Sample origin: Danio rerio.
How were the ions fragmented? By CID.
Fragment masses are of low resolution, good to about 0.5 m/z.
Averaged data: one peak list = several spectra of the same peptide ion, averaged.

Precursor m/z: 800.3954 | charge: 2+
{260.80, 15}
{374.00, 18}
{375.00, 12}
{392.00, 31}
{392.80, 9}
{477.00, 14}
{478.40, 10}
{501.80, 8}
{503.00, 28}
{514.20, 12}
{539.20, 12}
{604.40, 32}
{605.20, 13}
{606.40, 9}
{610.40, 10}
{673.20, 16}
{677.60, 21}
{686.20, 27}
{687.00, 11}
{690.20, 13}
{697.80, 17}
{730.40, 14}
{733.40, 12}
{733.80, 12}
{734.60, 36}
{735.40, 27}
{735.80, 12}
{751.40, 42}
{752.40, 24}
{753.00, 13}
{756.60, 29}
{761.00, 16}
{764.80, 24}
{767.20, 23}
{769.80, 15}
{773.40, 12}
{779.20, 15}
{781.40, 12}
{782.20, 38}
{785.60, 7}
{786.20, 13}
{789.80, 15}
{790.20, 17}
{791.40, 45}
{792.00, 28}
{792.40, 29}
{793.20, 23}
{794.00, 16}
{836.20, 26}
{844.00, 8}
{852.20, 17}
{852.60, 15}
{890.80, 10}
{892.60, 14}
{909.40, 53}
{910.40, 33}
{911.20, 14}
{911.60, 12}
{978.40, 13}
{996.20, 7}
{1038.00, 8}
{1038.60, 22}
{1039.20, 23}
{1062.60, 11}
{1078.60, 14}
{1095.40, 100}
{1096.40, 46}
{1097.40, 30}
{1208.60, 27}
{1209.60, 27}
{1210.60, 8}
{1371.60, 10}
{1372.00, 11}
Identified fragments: 374.00 b3-H2O | 392.00 b3 | 503.00 y5 | 604.40 y6 | 673.20 b6-H2O | 734.60 y14++ | 751.40 y7 | 752.40 y7 M+1 | 791.40 precursor-H2O++ | 852.20 y8 | 909.40 y9 | 910.40 y9 M+1 | 978.40 b9-H2O | 996.20 b9 | 1038.60 y10 | 1095.40 y11 | 1096.40 y11 M+1 | 1208.60 y12 | 1371.60 y13
Sequence: MPYLGEGTFTGSAIR (high)
Formula: C71H110N18O22S; Calculated mass: 1598.7763 Da; Intensity explained: 41%; Bonds covered: 10 of 14; Order not fixed by the main ion series: G11-R15